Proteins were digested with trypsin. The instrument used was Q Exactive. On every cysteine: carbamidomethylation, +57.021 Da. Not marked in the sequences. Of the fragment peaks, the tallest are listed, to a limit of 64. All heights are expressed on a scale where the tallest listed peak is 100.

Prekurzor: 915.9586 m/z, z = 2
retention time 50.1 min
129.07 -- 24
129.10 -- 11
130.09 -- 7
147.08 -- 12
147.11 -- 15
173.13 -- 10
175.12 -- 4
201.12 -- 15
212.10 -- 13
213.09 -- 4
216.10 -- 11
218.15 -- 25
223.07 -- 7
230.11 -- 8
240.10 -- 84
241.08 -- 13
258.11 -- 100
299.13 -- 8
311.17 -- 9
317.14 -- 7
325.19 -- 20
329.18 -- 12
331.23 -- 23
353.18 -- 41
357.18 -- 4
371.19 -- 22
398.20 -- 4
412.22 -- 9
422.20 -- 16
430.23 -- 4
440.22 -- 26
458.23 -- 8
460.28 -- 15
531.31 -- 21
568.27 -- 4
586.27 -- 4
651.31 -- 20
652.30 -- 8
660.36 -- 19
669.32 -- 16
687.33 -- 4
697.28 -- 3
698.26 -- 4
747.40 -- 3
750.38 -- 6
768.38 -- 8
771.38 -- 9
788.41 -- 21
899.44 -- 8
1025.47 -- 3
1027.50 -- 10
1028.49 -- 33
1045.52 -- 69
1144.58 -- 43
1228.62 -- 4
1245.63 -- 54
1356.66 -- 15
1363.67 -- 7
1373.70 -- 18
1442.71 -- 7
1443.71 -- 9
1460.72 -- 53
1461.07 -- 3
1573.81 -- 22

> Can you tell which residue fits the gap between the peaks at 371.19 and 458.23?
With a residue mass of 87.03, serine (S) matches the gap of 87.04.

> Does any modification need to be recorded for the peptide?
None to report.

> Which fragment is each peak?
y1+	147.11
y2+	218.15
y3+	331.23
y4+	460.28
y5+	531.31
y6+	660.36
y7+	788.41
y9+	1045.52
y10+	1144.58
y11+	1245.63
y12+	1373.70
y13+	1460.72
y14+	1573.81
b2+	258.11
b3+	371.19
b4+	458.23
b6+	687.33
y1-H2O+	129.10
y1-NH3+	130.09
y2-NH3+	201.12
y7-NH3+	771.38
y8-H2O+	899.44
y9-H2O+	1027.50
y9-NH3+	1028.49
y11-NH3+	1228.62
y12-NH3+	1356.66
y13-H2O+	1442.71
y13-NH3+	1443.71
b2-H2O+	240.10
b2-NH3+	241.08
b3-H2O+	353.18
b4-H2O+	440.22
b5-H2O+	568.27
b6-H2O+	669.32
a2+	230.11
a4+	430.23
internal SQ	216.10
internal SQT-H2O	299.13
internal QLS-H2O	311.17
internal SQT	317.14
internal QLS	329.18
internal VQE	357.18

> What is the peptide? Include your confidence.
EQLSQTVQEQEAELAK (prob. 0.99)

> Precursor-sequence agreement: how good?
The theoretical value, m/z 915.9576, yields a relative error of +1.1 ppm.

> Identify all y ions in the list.
y1, y2, y3, y4, y5, y6, y7, y9, y10, y11, y12, y13 and y14.

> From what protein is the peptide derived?
Chemotaxis MotB protein (MXAN_7037, Q1CWS3), residues 97 to 112.